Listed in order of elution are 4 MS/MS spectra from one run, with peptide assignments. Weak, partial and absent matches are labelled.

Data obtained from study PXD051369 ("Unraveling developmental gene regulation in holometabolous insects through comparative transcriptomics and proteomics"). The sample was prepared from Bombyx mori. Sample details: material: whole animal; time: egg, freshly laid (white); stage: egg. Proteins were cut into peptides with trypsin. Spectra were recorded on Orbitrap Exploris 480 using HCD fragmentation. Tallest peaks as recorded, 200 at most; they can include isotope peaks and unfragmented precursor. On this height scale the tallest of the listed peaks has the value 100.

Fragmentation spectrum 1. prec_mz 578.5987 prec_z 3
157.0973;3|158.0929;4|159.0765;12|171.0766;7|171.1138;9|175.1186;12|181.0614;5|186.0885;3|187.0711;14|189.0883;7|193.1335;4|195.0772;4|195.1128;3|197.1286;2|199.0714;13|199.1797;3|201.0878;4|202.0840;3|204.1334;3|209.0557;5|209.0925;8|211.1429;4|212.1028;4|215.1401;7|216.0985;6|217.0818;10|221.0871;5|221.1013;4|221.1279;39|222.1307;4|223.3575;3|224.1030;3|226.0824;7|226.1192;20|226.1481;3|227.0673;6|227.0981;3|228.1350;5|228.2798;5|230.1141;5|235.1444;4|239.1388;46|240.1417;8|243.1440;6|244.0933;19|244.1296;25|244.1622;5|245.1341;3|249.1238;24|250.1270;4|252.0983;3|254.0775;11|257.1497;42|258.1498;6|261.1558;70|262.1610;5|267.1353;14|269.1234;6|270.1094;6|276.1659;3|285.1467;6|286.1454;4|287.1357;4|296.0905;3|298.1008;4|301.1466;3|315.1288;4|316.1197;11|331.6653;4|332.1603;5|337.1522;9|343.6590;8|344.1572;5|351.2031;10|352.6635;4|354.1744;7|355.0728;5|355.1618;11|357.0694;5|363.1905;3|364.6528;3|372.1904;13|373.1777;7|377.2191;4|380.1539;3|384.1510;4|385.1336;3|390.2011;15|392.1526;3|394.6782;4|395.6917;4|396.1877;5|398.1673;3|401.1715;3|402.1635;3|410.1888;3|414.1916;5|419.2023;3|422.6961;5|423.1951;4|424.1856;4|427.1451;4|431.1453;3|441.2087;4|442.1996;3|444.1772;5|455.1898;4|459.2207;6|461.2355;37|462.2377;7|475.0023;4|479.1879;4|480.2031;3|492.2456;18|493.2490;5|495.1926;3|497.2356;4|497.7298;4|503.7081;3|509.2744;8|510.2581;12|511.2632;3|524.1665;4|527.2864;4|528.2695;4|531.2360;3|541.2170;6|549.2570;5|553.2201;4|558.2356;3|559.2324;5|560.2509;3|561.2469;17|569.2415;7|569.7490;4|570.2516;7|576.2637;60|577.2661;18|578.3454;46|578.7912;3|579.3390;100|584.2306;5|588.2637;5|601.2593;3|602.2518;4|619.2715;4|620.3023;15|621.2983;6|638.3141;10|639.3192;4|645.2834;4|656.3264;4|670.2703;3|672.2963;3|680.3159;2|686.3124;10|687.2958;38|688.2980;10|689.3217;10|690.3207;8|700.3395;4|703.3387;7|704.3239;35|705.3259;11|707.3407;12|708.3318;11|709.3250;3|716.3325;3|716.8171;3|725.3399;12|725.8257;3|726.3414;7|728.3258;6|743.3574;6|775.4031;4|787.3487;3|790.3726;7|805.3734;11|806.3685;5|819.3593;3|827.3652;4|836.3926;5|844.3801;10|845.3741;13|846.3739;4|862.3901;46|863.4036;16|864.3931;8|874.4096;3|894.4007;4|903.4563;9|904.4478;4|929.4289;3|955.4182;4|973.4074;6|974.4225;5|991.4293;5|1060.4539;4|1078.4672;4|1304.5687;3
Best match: (ac)-EIKDQSEGTQDAENK - 65%; or EIK(ac)DQSEGTQDAENK - 5%; or none of these - 30%
Positional isomers that this scan does not fully resolve.
Matched peaks (best match): 159.0765 (int(GT)) | 187.0711 (int(EG)) | 189.0883 (int(SE-CO)) | 199.0714 (int(SE-H2O)) | 201.0878 (int(AE)) | 212.1028 (int(TQ-H2O)) | 216.0985 (int(QS)) | 217.0818 (int(SE)) | 230.1141 (int(TQ)) | 243.1440 (y2-H2O) | 244.0933 (int(DQ)) | 244.1296 (y2-NH3) | 245.1341 (y2-NH3 13C) | 257.1497 (a2) | 261.1558 (y2) | 262.1610 (y2 13C) | 267.1353 (b2-H2O) | 269.1234 (int(GTQ-H2O)) | 285.1467 (b2) | 287.1357 (int(GTQ)) | 315.1288 (int(QDA)) | 343.6590 (y6-H2O(2+)) | 344.1572 (y6-H2O(2+) 13C) | 352.6635 (y6(2+)) | 372.1904 (y3-H2O) | 373.1777 (y3-NH3) | 390.2011 (y3) | 394.6782 (y7-NH3(2+)) | 402.1635 (int(QSEG)) | 422.6961 (y8-H2O(2+)) | 423.1951 (y8-H2O(2+) 13C) | 444.1772 (int(QDAE)) | 459.2207 (int(KDQS)) | 461.2355 (y4) | 462.2377 (y4 13C) | 510.2581 (b4-H2O) | 511.2632 (b4-H2O 13C) | 528.2695 (b4) | 559.2324 (y5-NH3) | 576.2637 (y5) | 577.2661 (y5 13C) | 638.3141 (b5-H2O) | 639.3192 (b5-H2O 13C) | 656.3264 (b5) | 686.3124 (y6-H2O) | 687.2958 (y6-NH3) | 688.2980 (y6-NH3 13C) | 704.3239 (y6) | 705.3259 (y6 13C) | 716.3325 (y13-H2O(2+)) | 716.8171 (y13-NH3(2+)) | 725.3399 (y13(2+)) | 728.3258 (b13-H2O(2+)) | 743.3574 (b6) | 787.3487 (y7-H2O) | 805.3734 (y7) | 844.3801 (y8-H2O) | 845.3741 (y8-NH3) | 846.3739 (y8-NH3 13C) | 862.3901 (y8) | 929.4289 (b8) | 973.4074 (y9-H2O) | 974.4225 (y9-NH3) | 991.4293 (y9) | 1060.4539 (y10-H2O) | 1078.4672 (y10)

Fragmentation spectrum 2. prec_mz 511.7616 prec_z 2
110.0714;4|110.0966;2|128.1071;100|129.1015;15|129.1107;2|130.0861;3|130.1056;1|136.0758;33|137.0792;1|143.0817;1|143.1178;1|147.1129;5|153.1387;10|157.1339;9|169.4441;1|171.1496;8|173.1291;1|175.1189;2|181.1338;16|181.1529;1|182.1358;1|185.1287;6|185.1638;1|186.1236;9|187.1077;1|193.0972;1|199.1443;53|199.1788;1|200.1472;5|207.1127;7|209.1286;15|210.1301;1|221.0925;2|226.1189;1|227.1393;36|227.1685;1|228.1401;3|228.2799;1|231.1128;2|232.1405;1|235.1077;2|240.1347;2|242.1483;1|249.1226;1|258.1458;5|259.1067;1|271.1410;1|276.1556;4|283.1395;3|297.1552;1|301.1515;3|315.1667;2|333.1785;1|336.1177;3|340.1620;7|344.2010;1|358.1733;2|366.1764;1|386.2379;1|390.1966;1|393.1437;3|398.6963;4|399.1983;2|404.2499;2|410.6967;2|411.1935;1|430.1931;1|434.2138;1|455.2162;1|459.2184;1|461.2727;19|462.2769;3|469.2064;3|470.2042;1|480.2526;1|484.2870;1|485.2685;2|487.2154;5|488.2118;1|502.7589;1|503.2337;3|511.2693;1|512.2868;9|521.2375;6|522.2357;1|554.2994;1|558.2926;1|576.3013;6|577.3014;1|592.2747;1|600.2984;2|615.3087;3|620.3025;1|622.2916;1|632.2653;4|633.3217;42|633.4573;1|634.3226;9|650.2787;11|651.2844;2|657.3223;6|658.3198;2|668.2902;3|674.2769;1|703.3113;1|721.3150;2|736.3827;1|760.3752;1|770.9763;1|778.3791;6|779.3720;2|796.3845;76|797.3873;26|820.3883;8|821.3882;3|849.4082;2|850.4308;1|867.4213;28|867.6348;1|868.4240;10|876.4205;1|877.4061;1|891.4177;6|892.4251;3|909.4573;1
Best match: (ac)-LAYGDGKEK - 85%; or none of these - 15%
Share of listed intensity explained: 74%
Matched peaks: 128.1071 (a1) | 129.1015 (y1-H2O) | 129.1107 (a1 13C) | 130.0861 (y1-NH3) | 130.1056 (y1-H2O 13C) | 136.0758 (imm. Y) | 137.0792 (imm. Y 13C) | 147.1129 (y1) | 186.1236 (int(GK)) | 193.0972 (int(YG-CO)) | 199.1443 (a2) | 200.1472 (a2 13C) | 207.1127 (int(AY-CO)) | 209.1286 (b2-H2O) | 210.1301 (b2-H2O 13C) | 221.0925 (int(YG)) | 227.1393 (b2) | 228.1401 (b2 13C) | 235.1077 (int(AY)) | 258.1458 (y2-H2O) | 276.1556 (y2) | 297.1552 (int(GKE-H2O)) | 301.1515 (int(DGK)) | 315.1667 (int(GKE)) | 336.1177 (int(YGD)) | 358.1733 (int(GDGK)) | 386.2379 (y3-H2O) | 393.1437 (int(YGDG)) | 398.6963 (y7(2+)) | 399.1983 (y7(2+) 13C) | 404.2499 (y3) | 430.1931 (b8-NH3(2+)) | 434.2138 (y8(2+)) | 461.2727 (y4) | 462.2769 (y4 13C) | 502.7589 (prec-H2O(2+)) | 558.2926 (y5-H2O) | 576.3013 (y5) | 577.3014 (y5 13C) | 615.3087 (y6-H2O) | 633.3217 (y6) | 634.3226 (y6 13C) | 778.3791 (y7-H2O) | 796.3845 (y7) | 797.3873 (y7 13C) | 849.4082 (y8-H2O) | 867.4213 (y8) | 868.4240 (y8 13C)

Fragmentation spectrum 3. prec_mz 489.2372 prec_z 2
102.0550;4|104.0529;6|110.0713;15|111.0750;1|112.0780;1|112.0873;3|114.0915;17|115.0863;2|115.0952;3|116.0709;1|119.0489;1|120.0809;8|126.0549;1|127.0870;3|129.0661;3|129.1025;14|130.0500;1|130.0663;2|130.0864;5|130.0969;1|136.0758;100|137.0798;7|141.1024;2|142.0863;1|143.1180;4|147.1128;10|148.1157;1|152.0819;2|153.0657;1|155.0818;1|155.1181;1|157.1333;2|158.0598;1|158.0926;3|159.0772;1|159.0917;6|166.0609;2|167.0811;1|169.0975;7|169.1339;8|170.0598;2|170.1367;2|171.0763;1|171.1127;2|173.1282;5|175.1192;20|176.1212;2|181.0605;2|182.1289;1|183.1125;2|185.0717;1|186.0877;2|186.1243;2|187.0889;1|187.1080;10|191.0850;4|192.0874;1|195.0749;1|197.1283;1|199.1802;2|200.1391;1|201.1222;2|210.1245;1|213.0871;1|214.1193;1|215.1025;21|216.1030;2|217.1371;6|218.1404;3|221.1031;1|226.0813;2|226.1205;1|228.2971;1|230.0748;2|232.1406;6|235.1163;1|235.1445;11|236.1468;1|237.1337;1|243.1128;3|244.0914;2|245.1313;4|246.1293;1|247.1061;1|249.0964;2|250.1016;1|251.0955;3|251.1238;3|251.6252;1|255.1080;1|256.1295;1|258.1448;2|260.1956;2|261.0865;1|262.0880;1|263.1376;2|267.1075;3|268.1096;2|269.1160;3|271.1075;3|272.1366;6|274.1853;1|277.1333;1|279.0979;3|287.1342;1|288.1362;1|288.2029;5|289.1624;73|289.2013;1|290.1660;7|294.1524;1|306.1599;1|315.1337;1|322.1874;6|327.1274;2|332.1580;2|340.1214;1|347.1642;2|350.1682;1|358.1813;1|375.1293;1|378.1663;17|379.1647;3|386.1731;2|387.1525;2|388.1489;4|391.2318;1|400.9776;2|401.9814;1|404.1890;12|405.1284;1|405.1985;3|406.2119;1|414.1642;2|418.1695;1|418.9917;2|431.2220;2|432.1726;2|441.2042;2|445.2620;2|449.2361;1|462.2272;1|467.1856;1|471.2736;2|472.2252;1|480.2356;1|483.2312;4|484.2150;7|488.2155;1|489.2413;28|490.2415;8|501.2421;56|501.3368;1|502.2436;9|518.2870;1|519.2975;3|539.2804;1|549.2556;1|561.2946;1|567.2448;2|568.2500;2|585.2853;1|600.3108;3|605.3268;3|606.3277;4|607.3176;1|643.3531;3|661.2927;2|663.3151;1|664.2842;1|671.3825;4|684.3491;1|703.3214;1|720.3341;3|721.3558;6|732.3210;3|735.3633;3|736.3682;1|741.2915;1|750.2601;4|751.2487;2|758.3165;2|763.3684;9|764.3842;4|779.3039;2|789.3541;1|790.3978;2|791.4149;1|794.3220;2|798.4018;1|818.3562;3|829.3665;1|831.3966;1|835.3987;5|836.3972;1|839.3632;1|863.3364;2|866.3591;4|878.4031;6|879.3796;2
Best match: VDYVPN(deam)NR - 99%
Share of listed intensity explained: 53%
Matched peaks: 112.0873 (imm. R-NH3) | 136.0758 (imm. Y) | 137.0798 (imm. Y 13C) | 158.0926 (y1-NH3) | 169.1339 (int(VP-CO)) | 170.1367 (int(VP-CO) 13C) | 175.1192 (y1) | 176.1212 (y1 13C) | 187.1080 (a2) | 197.1283 (int(VP)) | 213.0871 (int(PN(deam))) | 215.1025 (b2) | 235.1445 (int(YV-CO)) | 236.1468 (int(YV-CO) 13C) | 251.1238 (y4(2+)) | 251.6252 (y4(2+) 13C) | 263.1376 (int(YV)) | 272.1366 (y2-NH3) | 279.0979 (int(DY)) | 289.1624 (y2) | 290.1660 (y2 13C) | 327.1274 (int(PN(deam)N)) | 350.1682 (a3) | 378.1663 (b3) | 404.1890 (y3) | 480.2356 (prec-H2O(2+)) | 483.2312 (y4-H2O) | 484.2150 (y4-NH3) | 489.2413 (prec(2+)) | 501.2421 (y4) | 502.2436 (y4 13C) | 600.3108 (y5) | 763.3684 (y6) | 878.4031 (y7)

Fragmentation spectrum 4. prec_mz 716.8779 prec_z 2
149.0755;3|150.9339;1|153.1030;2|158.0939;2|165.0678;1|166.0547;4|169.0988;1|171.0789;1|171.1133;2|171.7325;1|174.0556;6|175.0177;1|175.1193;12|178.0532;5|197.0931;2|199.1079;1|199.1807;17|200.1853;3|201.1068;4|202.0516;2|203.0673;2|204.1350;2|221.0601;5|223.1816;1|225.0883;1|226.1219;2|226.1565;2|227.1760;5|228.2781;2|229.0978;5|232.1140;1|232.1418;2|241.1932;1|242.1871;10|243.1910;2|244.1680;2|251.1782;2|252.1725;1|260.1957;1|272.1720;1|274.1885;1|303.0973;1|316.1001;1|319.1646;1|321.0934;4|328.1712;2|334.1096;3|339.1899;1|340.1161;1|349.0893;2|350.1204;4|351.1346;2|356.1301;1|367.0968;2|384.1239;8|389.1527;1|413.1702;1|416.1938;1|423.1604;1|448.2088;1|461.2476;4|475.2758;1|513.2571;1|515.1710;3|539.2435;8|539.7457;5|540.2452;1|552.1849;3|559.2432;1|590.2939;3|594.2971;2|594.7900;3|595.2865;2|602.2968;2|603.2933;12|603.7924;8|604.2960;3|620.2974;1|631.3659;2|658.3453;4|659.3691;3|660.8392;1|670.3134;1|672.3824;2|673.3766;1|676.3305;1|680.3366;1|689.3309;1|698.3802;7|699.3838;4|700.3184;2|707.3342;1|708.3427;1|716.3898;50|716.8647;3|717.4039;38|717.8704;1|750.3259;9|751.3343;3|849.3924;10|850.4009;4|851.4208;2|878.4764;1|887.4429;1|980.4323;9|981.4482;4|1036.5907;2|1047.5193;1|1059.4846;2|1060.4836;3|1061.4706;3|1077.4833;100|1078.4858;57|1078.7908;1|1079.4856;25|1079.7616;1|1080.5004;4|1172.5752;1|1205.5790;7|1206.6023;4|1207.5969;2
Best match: LLKPMVC(cam)ETGQR via the M+1 peak - 99%
Share of listed intensity explained: 54% | Organism: Bombyx mori
Matched peaks: 158.0939 (y1-NH3) | 175.1193 (y1) | 199.1807 (a2) | 200.1853 (a2 13C) | 226.1565 (int(KP)) | 227.1760 (b2) | 242.1871 (int(LK)) | 243.1910 (int(LK) 13C) | 328.1712 (int(PMV)) | 389.1527 (int(VC(cam)E)) | 416.1938 (y7-H2O(2+)) | 461.2476 (y4) | 539.2435 (y9(2+)) | 539.7457 (y9(2+) 13C) | 540.2452 (y9(2+) 13C2) | 590.2939 (y5) | 603.2933 (y10(2+)) | 603.7924 (y10(2+) 13C) | 604.2960 (y10(2+) 13C2) | 750.3259 (y6) | 751.3343 (y6 13C) | 849.3924 (y7) | 850.4009 (y7 13C) | 980.4323 (y8) | 1077.4833 (y9) | 1078.4858 (y9 13C) | 1079.4856 (y9 13C2) | 1205.5790 (y10)